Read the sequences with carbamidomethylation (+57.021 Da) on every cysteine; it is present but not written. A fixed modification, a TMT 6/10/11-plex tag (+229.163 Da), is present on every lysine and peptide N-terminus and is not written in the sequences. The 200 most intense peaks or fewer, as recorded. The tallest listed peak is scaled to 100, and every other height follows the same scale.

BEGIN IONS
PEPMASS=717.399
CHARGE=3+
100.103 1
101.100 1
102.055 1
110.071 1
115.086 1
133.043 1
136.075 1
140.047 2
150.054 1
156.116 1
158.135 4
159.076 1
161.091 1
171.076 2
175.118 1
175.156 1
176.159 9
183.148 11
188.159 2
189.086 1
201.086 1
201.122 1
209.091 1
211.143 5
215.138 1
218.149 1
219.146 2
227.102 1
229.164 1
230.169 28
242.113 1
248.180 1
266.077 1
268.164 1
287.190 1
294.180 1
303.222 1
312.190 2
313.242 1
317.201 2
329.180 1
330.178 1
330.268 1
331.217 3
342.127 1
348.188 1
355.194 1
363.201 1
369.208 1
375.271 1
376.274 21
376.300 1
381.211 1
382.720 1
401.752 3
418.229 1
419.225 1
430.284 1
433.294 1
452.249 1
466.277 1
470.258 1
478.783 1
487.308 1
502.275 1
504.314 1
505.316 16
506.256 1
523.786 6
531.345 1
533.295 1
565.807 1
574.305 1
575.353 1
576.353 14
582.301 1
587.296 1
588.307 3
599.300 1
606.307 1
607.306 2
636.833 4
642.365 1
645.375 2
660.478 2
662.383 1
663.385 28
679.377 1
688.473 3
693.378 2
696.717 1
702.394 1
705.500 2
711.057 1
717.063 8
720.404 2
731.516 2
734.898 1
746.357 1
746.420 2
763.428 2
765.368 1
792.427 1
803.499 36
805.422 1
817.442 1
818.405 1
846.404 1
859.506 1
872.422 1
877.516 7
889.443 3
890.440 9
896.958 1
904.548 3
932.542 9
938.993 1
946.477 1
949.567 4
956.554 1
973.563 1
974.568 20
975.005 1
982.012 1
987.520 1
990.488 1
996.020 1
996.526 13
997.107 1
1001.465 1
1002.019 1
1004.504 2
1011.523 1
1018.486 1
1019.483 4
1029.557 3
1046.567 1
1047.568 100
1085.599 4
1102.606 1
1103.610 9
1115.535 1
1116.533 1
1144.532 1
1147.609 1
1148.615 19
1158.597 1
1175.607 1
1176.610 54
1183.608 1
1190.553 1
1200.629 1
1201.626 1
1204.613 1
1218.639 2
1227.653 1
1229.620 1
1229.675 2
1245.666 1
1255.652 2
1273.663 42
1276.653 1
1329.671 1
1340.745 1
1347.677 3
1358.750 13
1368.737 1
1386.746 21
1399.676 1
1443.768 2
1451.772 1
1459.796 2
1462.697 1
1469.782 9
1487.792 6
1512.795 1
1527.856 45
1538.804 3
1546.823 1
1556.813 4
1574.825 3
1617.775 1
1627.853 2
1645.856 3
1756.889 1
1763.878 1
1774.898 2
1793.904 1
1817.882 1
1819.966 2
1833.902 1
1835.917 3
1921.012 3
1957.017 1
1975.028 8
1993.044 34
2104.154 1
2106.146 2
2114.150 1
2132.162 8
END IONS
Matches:
1. TKDEDEPITSAEK: very high
PTMs: only the fixed ones; Backbone bonds with an ion: 12 of 12; From protein: VWFA domain-containing protein (NEMVEDRAFT_v1g207953, A7S7E3); Location: 8061-8073; Protein's organism: Nematostella vectensis
Explained peaks:
- 376.27: y(1)
- 505.32: y(2)
- 576.35: y(3)
- 663.39: y(4)
- 382.72: y(5)^2
- 877.52: y(6)
- 974.57: y(7)
- 1103.61: y(8)
- 1218.64: y(9)
- 1347.68: y(10)
- 1462.70: y(11)
- 1819.97: y(12)
- 331.22: b(1)
- 688.47: b(2)
- 803.50: b(3)
- 932.54: b(4)
- 1047.57: b(5)
- 1176.61: b(6)
- 1273.66: b(7)
- 1386.75: b(8)
- 1487.79: b(9)
- 1574.83: b(10)
- 1645.86: b(11)
- 1774.90: b(12)
- 487.31: y(2)-H2O
- 645.38: y(4)-H2O
- 746.42: y(5)-H2O
- 859.51: y(6)-H2O
- 956.55: y(7)-H2O
- 478.78: y(7)-H2O^2
- 1085.60: y(8)-H2O
- 1200.63: y(9)-H2O
- 1329.67: y(10)-H2O
- 1029.56: b(5)-H2O
- 1158.60: b(6)-H2O
- 1255.65: b(7)-H2O
- 1368.74: b(8)-H2O
- 1469.78: b(9)-H2O
- 1556.81: b(10)-H2O
- 1627.85: b(11)-H2O
- 1756.89: b(12)-H2O
- 303.22: a(1)
- 660.48: a(2)
- 904.55: a(4)
- 1148.62: a(6)
- 1245.67: a(7)
- 1358.75: a(8)
- 1459.80: a(9)
- 1546.82: a(10)
- 159.08: internal SA
- 161.09: internal TS-CO
- 171.08: internal TS-H2O
- 183.15: internal PI-CO
- 189.09: internal TS
- 201.09: internal AE
- 209.09: internal EP-H2O
- 211.14: internal PI
- 215.14: internal IT
- 227.10: internal EP
- 294.18: internal PIT-H2O
- 312.19: internal PIT
- 342.13: internal DEP
- 470.26: internal PITSA
- 599.30: internal PITSAE
- 102.06: immonium E
- 230.17: tag ion

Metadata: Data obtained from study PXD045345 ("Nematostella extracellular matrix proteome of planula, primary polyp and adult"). Species of origin: Nematostella vectensis. The sample: material: decellularized mesoglea (extracellular matrix). The sample was digested using trypsin. Recorded on Q Exactive.